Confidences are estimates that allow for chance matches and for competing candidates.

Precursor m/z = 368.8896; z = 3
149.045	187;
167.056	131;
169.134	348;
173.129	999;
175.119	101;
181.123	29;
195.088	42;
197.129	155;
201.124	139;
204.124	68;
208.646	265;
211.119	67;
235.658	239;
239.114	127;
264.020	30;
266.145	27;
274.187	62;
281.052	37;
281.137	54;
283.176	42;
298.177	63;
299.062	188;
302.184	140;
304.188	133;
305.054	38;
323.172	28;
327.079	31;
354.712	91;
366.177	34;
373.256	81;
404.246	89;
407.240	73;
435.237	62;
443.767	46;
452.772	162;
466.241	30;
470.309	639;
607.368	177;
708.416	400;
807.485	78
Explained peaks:
int. PV-CO	169.134
a2	173.129
y1	175.119
int. PV	197.129
b2	201.124
int. TH-CO	211.119
y4 2+	235.658
int. TH	239.114
y2	274.187
b3	298.177
y8 3+	302.184
y5 2+	304.188
y6 2+	354.712
y3	373.256
y7 2+	404.246
int. PVTH	435.237
y8-H2O 2+	443.767
y8 2+	452.772
y4	470.309
y5	607.368
y6	708.416
y7	807.485
Call: SLPVTHPVVR
Confidence in the match: 99%
Mods: none
Share of listed intensity explained: 77%
Bonds covered: 8 of 9
From protein: Alpha-2-macroglobulin-P (A2m, Q6GQT1)
Species: Mus musculus
Measured neutral mass: 1103.647 Da
Cleavage: one end was not made by the enzyme
Order taken from the database: S1-L2

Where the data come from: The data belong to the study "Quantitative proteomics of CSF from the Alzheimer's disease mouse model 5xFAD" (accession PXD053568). Derived from Mus musculus. Conditions of this sample: material: cerebrospinal fluid. Proteins were proteolysed with trypsin. MS2 spectra: HCD, acquired on Q Exactive HF.